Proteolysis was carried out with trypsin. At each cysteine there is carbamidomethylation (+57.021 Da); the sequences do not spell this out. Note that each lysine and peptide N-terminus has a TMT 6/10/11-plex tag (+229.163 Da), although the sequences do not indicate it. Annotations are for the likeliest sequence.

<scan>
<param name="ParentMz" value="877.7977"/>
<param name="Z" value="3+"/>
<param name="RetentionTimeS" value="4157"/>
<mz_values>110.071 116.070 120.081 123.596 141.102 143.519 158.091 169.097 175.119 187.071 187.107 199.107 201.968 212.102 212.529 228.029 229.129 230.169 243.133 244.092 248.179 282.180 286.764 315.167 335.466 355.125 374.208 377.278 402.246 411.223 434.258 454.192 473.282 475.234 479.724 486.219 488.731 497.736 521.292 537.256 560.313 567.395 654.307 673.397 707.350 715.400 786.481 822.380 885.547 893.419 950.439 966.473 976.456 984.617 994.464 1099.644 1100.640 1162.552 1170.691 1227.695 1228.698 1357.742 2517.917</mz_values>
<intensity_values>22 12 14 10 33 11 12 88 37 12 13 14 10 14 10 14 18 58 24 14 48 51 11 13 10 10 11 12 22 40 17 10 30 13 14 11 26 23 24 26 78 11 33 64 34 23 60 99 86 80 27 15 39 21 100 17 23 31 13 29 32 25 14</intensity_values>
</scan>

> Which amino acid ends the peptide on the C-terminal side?
R = arginine.

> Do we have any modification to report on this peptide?
No, none to report.

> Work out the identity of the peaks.
175.119 [y1], 402.246 [y4], 473.282 [y5], 560.313 [y6], 673.397 [y7], 786.481 [y8], 885.547 [y9], 984.617 [y10], 1099.644 [y11], 1170.691 [y12], 1227.695 [y13], 434.258 [b2], 521.292 [b3], 707.350 [b5], 822.380 [b6], 893.419 [b7], 994.464 [b8], 1162.552 [b10], 158.091 [y1-NH3], 229.129 [y2-NH3], 976.456 [b8-H2O], 966.473 [a8], 141.102 [int(PA-CO)], 169.097 [int(PA)], 187.071 [int(GE)], 199.107 [int(TP)], 243.133 [int(LE)], 244.092 [int(GAD)], 282.180 [int(PAL)], 315.167 [int(SAGV)], 411.223 [int(PALE)], 120.081 [imm F], 230.169 [cleaved tag], 1100.640 [y11+i], 1228.698 [y13+i]

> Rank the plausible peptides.
GFSGEDATPALEGADVVLISAGVAR
Confidence: confident